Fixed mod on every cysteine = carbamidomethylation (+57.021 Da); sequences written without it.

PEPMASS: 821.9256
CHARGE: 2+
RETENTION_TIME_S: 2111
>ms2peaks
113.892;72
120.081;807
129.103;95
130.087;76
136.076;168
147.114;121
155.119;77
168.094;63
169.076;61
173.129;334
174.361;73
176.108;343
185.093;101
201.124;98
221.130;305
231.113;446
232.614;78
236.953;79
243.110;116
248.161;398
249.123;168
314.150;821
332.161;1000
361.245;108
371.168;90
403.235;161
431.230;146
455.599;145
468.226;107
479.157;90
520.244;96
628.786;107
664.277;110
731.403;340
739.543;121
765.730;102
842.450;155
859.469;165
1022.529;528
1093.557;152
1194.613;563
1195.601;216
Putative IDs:
1. FTTVTAYQNQQITK	very strong
Modified residues: none | Monoisotopic mass: 1641.8362 Da | Precursor mass error: +0.3 ppm | Backbone bonds with an ion: 9 of 13 | From protein: T-box transcription factor TBX22 (TBX22, Q9Y458) | Organism: Homo sapiens | Neutral mass: 1641.837 Da | Order not shown by the fragments: F1-T2, T3-V4, N9-Q11
Assignments:
F immonium	120.081
y1-H2O+	129.103
y1-NH3+	130.087
Y immonium	136.076
y1+	147.114
internal TV-CO	173.129
internal TV	201.124
a2+	221.130
b2-H2O+	231.113
internal QN	243.110
y2+	248.161
b2+	249.123
b3-H2O+	332.161
y3+	361.245
internal QNQ	371.168
b4-H2O+	431.230
y6+	731.403
y7-NH3+	842.450
y7+	859.469
y8+	1022.529
y9+	1093.557
y10+	1194.613

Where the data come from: Organism: Homo sapiens. The data were collected using HCD fragmentation.